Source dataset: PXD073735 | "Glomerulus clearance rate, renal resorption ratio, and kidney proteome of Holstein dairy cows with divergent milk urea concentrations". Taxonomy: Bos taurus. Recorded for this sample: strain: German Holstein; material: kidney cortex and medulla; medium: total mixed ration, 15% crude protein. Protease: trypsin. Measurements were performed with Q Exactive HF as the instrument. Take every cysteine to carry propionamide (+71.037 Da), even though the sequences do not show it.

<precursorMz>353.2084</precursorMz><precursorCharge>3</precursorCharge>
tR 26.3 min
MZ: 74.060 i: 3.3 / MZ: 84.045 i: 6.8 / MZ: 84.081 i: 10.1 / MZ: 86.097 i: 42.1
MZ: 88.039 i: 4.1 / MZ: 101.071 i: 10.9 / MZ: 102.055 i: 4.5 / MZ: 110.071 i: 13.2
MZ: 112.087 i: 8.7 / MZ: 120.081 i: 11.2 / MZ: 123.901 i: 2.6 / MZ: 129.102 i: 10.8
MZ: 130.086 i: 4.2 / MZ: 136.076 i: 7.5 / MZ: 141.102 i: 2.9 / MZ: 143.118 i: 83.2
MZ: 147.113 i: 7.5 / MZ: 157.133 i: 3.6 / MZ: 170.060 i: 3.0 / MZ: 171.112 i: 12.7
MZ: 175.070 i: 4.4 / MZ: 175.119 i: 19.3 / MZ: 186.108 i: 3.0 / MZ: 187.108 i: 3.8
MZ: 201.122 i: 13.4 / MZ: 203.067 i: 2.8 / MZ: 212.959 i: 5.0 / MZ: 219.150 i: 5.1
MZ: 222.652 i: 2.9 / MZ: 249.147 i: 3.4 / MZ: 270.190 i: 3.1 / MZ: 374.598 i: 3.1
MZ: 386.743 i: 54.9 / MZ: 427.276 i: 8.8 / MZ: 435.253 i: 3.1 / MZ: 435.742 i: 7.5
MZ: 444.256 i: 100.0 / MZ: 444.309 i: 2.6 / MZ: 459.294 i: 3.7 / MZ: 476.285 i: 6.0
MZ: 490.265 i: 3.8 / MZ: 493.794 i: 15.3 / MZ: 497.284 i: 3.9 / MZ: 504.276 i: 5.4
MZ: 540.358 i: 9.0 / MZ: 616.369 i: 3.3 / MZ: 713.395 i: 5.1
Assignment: AVDSQILRR
Chance of being right: 98%
Other possibilities: none found
Modified residues: none | Observed mass: 1056.603 Da | Order not shown by the fragments: S4-I6, L7-R8
What each peak is: 444.26: y7²⁺; 143.12: a2; 386.74: y6²⁺; 86.10: imm(L/I); 175.12: y1; 493.79: y8²⁺; 171.11: b2; 101.07: imm(Q); 540.36: y4-NH3; 427.28: y3-NH3; 112.09: imm(R-NH3); 435.74: y7-NH3²⁺; 84.05: imm(Q-NH3); 175.07: DS-CO internal; 88.04: imm(D); 270.19: LR internal; 435.25: y7-H2O²⁺; 222.65: y3²⁺; 203.07: DS internal; 444.31: y3